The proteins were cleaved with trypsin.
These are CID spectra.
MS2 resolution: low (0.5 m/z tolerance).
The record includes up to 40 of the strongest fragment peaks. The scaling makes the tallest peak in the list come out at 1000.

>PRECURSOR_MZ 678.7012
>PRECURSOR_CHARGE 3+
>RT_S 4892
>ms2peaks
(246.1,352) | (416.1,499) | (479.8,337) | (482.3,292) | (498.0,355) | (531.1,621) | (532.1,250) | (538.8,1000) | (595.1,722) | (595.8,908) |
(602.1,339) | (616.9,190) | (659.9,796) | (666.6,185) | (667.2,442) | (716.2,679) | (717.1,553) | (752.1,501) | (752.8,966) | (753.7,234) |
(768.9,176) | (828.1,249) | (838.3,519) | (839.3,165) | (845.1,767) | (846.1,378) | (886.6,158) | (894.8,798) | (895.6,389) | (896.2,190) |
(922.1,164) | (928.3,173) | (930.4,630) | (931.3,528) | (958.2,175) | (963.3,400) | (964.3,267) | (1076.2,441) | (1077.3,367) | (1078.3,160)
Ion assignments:
246.1 y2 +AR
416.1 y4 +GL
531.1 y5 +N(+0.98)
602.1 y6 +A
716.2 y7 +N
845.1 y8 +E
958.2 y9 +L
479.8 y9++
768.9 y15++
498.0 b5
963.3 b10
482.3 b10++
538.8 b11++ +I
659.9 b13++ +LE
752.8 b15++ +NA
838.3 b17++ +N(+0.98)G
894.8 b18++ +L
930.4 b19++ +A
828.1 y8-NH3
595.1 b6 or b12++
532.1 y5 13C
846.1 y8 13C
964.3 b10 13C
Peptide: IGPTEPSPLAILENAN(+0.98)GLAR (fairly high, 95%)
Theoretical neutral mass: 2033.0793 Da
Error: +1.2 ppm
Intensity explained: 67%
Observed mass: 2033.082 Da
Order not fixed by the main ion series: I1-E5, P6-A10